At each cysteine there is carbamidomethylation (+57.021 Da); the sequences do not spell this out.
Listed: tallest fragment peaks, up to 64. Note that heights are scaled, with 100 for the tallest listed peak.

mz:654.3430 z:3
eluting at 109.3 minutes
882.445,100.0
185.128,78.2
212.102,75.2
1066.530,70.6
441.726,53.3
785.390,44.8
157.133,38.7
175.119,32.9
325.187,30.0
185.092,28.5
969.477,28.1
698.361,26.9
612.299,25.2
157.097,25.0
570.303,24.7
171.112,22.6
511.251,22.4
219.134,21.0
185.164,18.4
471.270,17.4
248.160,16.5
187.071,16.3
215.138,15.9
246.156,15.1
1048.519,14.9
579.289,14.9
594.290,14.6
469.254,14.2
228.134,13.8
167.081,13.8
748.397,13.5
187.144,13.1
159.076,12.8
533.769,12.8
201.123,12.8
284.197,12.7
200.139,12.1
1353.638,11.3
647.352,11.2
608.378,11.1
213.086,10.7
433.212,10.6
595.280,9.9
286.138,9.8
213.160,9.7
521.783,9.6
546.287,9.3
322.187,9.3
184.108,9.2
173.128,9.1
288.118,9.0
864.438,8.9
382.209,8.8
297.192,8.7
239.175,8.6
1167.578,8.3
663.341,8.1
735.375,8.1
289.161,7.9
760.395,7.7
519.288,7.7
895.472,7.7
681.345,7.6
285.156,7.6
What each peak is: 175.119 [y1 +R]; 322.187 [y2 +F]; 469.254 [y3 +F]; 570.303 [y4 +T]; 698.361 [y5 +Q]; 785.390 [y6 +S]; 882.445 [y7 +P]; 441.726 [y7^2]; 969.477 [y8 +S]; 1066.530 [y9 +P]; 533.769 [y9^2]; 1167.578 [y10 +T]; 1353.638 [y12 +GE]; 185.128 [b2 +LA]; 284.197 [b3 +V]; 608.378 [b6 +PNI]; 864.438 [y7-H2O]; 433.212 [y7-NH3^2]; 1048.519 [y9-H2O]; 157.133 [a2]; 157.097 [internal-PS-CO]; 159.076 [internal-GE-CO]; 167.081 [internal-PS-H2O]; 171.112 [internal-AV]; 184.108 [internal-PN-CO]; 185.092 [internal-PS]; 187.071 [internal-GE]; 200.139 [internal-NI-CO]; 212.102 [internal-PN]; 228.134 [internal-NI]; 285.156 [internal-NIG]; 286.138 [internal-TPS]; 288.118 [internal-GET]; 325.187 [internal-PNI]; 382.209 [internal-AVPN]; 511.251 [internal-PNIGE]; 612.299 [internal-PNIGET]
Proposed sequence: LAVPNIGETPSPSQTFFR (firm, 99%)
Mods: none
Calculated mass: 1960.0054 Da
Precursor error: +0.9 ppm
Backbone bonds with an ion: 13 of 17
Organism: Ruegeria pomeroyi
Neutral mass: 1960.007 Da
Order not shown by the fragments: L1-A2, P4-I6, G7-E8

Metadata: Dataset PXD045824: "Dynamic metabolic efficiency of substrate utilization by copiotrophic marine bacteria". Species listed for the study: Alteromonas macleodii and Ruegeria pomeroyi DSS-3. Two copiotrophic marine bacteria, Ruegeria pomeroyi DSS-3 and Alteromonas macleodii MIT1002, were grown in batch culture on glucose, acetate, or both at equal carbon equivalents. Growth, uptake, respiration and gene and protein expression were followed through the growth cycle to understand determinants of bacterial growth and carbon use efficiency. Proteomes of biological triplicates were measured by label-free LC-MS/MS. Experimental condition: strain: DSS-3; material: cells; medium: acetate. The peptides come from proteins digested with trypsin. The measurements were made on Orbitrap Fusion.